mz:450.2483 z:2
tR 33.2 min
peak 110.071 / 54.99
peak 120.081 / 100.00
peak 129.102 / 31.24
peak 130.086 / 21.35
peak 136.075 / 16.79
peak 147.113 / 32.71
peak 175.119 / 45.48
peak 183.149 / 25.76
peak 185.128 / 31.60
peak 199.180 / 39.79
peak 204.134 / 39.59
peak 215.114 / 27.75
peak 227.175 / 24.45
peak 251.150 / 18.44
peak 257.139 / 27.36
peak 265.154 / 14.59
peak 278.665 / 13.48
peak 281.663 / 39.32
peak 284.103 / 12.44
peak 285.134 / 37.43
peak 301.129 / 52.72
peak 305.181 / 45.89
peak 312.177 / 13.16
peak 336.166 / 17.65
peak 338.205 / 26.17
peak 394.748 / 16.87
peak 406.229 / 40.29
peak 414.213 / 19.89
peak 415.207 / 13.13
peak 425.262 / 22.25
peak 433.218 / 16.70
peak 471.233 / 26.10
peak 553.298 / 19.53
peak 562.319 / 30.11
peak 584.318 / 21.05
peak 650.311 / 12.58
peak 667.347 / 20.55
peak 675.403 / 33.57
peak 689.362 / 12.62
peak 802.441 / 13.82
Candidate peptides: {"PLDQWLK": "55%"}
Identified fragments: 147.11 -> y(1), 129.10 -> y(1)-H2O, 183.15 -> a(2), 130.09 -> y(1)-NH3, 802.44 -> y(6), 689.36 -> y(5)

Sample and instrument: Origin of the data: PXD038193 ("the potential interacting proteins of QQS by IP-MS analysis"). This one is from Arabidopsis thaliana. Experimental condition: material: anthers; time: flower stage 12-15; genotype: wild type; extract: anti-FLAG immunoprecipitation. The proteins had been digested by trypsin. Acquired on LTQ with HCD.